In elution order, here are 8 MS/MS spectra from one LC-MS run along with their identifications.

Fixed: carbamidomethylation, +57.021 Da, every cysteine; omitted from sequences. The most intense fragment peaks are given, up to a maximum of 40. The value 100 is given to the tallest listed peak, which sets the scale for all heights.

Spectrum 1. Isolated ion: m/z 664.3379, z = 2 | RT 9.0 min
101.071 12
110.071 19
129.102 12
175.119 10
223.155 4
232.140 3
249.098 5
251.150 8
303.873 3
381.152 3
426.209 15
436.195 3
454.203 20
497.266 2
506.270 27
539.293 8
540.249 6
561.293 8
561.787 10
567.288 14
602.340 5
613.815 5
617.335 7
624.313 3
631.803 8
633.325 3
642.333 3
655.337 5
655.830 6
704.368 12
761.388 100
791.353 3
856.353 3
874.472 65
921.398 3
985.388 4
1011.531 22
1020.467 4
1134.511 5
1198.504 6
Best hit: TSQHLGSGQSAVR (prob. 99%)
Modified residues: none; Formula: C53H90N20O20; Protein: Protein TANC1 (TANC1, Q9C0D5); Organism: Homo sapiens
Peak assignments:
* 175.119 = y(1)
* 617.335 = y(6)
* 704.368 = y(7)
* 761.388 = y(8)
* 874.472 = y(9)
* 1011.531 = y(10)
* 506.270 = y(10)++
* 613.815 = y(12)++
* 454.203 = b(4)
* 567.288 = b(5)
* 624.313 = b(6)
* 497.266 = y(10)-H2O++
* 561.293 = y(11)-H2O++
* 561.787 = y(11)-NH3++
* 436.195 = b(4)-H2O
* 426.209 = a(4)
* 539.293 = a(5)
* 655.337 = parent-H2O++
* 655.830 = parent-NH3++
* 223.155 = internal HL-CO
* 251.150 = internal HL
* 101.071 = imm Q
* 110.071 = imm H

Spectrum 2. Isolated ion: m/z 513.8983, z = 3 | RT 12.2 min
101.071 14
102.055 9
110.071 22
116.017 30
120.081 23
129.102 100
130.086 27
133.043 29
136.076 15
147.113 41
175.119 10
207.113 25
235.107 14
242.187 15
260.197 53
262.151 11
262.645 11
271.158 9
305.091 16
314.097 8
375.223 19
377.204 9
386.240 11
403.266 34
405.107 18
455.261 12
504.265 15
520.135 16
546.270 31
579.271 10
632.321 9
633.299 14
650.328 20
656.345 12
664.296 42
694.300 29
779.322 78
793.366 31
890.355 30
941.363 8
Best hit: KLSGCSQDCEDLK (prob. 99%)
Modified residues: only the fixed ones; Formula: C60H102N18O25S2; Protein: Prolow-density lipoprotein receptor-related protein 1 (LRP1, Q07954); Organism: Homo sapiens
Peak assignments:
* 147.113 = y(1)
* 260.197 = y(2)
* 375.223 = y(3)
* 504.265 = y(4)
* 664.296 = y(5)
* 779.322 = y(6)
* 242.187 = b(2)
* 386.240 = b(4)
* 546.270 = b(5)
* 633.299 = b(6)
* 129.102 = y(1)-H2O
* 130.086 = y(1)-NH3
* 890.355 = y(7)-NH3
* 305.091 = internal SGC
* 405.107 = internal DCE
* 520.135 = internal DCED
* 101.071 = imm Q
* 102.055 = imm E
* 133.043 = imm C(cam)

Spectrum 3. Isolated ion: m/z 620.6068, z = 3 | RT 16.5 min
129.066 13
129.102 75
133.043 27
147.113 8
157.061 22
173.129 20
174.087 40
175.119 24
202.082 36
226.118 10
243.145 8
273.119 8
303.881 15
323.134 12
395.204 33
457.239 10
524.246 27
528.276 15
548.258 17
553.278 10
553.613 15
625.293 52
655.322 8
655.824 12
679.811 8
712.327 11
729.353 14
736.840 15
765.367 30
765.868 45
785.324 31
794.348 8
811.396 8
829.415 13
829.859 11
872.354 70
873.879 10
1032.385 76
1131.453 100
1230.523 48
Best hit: NSADNKVVCSCTEGYR (prob. 99%)
Modified residues: only the fixed ones; Formula: C73H118N24O29S2; Protein: Coagulation factor IX (F9, P00740); Organism: Homo sapiens
Peak assignments:
* 175.119 = y(1)
* 395.204 = y(3)
* 524.246 = y(4)
* 625.293 = y(5)
* 785.324 = y(6)
* 872.354 = y(7)
* 1032.385 = y(8)
* 1131.453 = y(9)
* 1230.523 = y(10)
* 679.811 = y(11)++
* 736.840 = y(12)++
* 794.348 = y(13)++
* 829.859 = y(14)++
* 202.082 = b(2)
* 273.119 = b(3)
* 729.353 = b(7)
* 712.327 = b(7)-NH3
* 811.396 = b(8)-NH3
* 174.087 = a(2)
* 243.145 = internal NK
* 457.239 = internal DNKV
* 133.043 = imm C(cam)

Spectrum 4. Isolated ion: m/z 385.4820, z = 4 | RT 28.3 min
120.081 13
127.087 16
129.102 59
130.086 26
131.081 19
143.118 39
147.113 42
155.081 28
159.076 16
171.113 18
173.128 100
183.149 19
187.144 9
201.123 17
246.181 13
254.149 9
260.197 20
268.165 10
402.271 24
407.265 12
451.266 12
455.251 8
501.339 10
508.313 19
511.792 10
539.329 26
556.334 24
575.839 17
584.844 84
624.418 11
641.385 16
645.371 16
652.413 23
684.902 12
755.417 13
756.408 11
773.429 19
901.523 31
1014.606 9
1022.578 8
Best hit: VASLGPIKQHTFLK (prob. 99%)
Modified residues: none; Formula: C72H119N19O18; Protein: Protein arginine methyltransferase NDUFAF7, mitochondrial (NDUFAF7, Q7L592); Organism: Homo sapiens
Peak assignments:
* 147.113 = y(1)
* 260.197 = y(2)
* 407.265 = y(3)
* 508.313 = y(4)
* 645.371 = y(5)
* 773.429 = y(6)
* 901.523 = y(7)
* 451.266 = y(7)++
* 1014.606 = y(8)
* 556.334 = y(9)++
* 584.844 = y(10)++
* 641.385 = y(11)++
* 684.902 = y(12)++
* 171.113 = b(2)
* 129.102 = y(1)-H2O
* 130.086 = y(1)-NH3
* 755.417 = y(6)-H2O
* 756.408 = y(6)-NH3
* 575.839 = y(10)-H2O++
* 143.118 = a(2)
* 127.087 = internal GP-CO
* 131.081 = internal AS-CO
* 155.081 = internal GP
* 159.076 = internal AS
* 173.128 = internal SL-CO
* 201.123 = internal SL
* 268.165 = internal LGP
* 120.081 = imm F
Further peaks fit a co-eluting peptide: TLRPALVGVVK [z=3] - y(2) 246.181, y(4) 402.271, y(5) 501.339, b(5) 539.329, b(6) 652.413

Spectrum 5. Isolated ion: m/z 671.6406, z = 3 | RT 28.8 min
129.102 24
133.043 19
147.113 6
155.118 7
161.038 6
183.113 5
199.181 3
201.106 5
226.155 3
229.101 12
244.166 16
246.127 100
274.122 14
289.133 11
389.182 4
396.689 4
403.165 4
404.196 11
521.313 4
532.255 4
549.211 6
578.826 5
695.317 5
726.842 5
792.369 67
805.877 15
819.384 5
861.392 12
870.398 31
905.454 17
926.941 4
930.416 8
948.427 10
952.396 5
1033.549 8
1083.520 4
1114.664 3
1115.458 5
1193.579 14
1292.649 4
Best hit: CIEGTCVCKLPYQCPK (prob. 99%)
Modified residues: only the fixed ones; Formula: C84H137N23O26S4; Protein: Complement factor I (CFI, P05156); Organism: Homo sapiens
Peak assignments:
* 147.113 = y(1)
* 244.166 = y(2)
* 404.196 = y(3)
* 532.255 = y(4)
* 695.317 = y(5)
* 792.369 = y(6)
* 396.689 = y(6)++
* 905.454 = y(7)
* 1033.549 = y(8)
* 1193.579 = y(9)
* 1292.649 = y(10)
* 726.842 = y(11)++
* 805.877 = y(13)++
* 870.398 = y(14)++
* 926.941 = y(15)++
* 274.122 = b(2)
* 403.165 = b(3)
* 129.102 = y(1)-H2O
* 226.155 = y(2)-H2O
* 861.392 = y(14)-H2O++
* 133.043 = a(1)
* 246.127 = a(2)
* 289.133 = internal CK
* 389.182 = internal PYQ
* 549.211 = internal PYQC

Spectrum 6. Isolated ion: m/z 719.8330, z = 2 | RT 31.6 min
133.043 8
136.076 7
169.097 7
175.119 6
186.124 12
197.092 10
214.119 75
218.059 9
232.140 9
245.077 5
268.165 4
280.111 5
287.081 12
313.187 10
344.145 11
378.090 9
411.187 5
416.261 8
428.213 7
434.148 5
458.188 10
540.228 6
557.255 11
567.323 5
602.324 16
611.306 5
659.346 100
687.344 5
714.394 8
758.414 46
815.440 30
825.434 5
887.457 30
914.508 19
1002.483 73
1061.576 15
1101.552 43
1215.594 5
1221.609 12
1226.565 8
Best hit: GCCFVTFYTRK (prob. 99%)
Modified residues: only the fixed ones; Formula: C64H95N17O17S2
Peak assignments:
* 567.323 = y(4)
* 714.394 = y(5)
* 815.440 = y(6)
* 914.508 = y(7)
* 1061.576 = y(8)
* 1221.609 = y(9)
* 611.306 = y(9)++
* 218.059 = b(2)
* 378.090 = b(3)
* 133.043 = imm C(cam)
* 136.076 = imm Y

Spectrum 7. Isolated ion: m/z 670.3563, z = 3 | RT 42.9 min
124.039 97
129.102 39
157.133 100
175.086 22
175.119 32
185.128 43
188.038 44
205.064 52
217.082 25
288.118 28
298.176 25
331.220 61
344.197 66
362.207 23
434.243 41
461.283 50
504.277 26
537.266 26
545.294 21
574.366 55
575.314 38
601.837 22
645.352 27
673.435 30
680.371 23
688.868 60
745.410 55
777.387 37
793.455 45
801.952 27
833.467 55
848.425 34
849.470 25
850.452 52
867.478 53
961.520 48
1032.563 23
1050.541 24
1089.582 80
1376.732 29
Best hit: GM(ox)TTLLSSLGAQCVIASRK (prob. 99%)
Modified residues: oxidation on M2; Formula: C83H149N25O28S2; Protein: 2,4-dienoyl-CoA reductase [(3E)-enoyl-CoA-producing], mitochondrial (DECR1, Q16698); Organism: Homo sapiens
Peak assignments:
* 461.283 = y(4)
* 574.366 = y(5)
* 673.435 = y(6)
* 833.467 = y(7)
* 961.520 = y(8)
* 1032.563 = y(9)
* 1089.582 = y(10)
* 545.294 = y(10)++
* 601.837 = y(11)++
* 645.352 = y(12)++
* 1376.732 = y(13)
* 688.868 = y(13)++
* 745.410 = y(14)++
* 801.952 = y(15)++
* 205.064 = b(2)
* 129.102 = y(1)-H2O
* 157.133 = internal IA-CO
* 185.128 = internal IA

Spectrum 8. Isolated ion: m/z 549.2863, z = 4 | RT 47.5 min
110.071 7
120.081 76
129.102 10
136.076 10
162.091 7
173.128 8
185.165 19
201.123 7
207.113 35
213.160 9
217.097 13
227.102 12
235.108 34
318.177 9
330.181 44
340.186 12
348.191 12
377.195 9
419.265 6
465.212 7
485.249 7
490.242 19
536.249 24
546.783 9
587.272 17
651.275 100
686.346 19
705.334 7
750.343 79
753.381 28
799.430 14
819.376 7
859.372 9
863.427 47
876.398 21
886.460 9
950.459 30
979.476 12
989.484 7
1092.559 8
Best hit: RTHCVVPELIIGNGYYFR (prob. 90%)
Modified residues: only the fixed ones; Formula: C100H152N28O26S; Protein: Myosin-binding protein C, cardiac-type (MYBPC3, Q14896); Organism: Homo sapiens
Peak assignments:
* 485.249 = y(3)
* 705.334 = y(5)
* 819.376 = y(6)
* 876.398 = y(7)
* 989.484 = y(8)
* 753.381 = b(6)
* 377.195 = b(6)++
* 979.476 = b(8)
* 490.242 = b(8)++
* 1092.559 = b(9)
* 546.783 = b(9)++
* 859.372 = y(7)-NH3
* 340.186 = internal PEL
* 110.071 = imm H
* 120.081 = imm F
* 136.076 = imm Y

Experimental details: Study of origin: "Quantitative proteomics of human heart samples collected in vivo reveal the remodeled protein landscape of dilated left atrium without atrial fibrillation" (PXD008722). Source species: Homo sapiens. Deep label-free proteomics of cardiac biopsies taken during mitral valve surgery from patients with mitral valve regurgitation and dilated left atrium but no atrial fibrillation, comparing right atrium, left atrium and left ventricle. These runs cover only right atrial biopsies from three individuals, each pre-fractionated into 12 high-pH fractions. Experimental condition: material: right atrium biopsy; clinical group: mitral valve regurgitation; fraction: 6. Proteins were proteolysed with trypsin. Mass spectrometer: Q Exactive. Fragmentation method: HCD.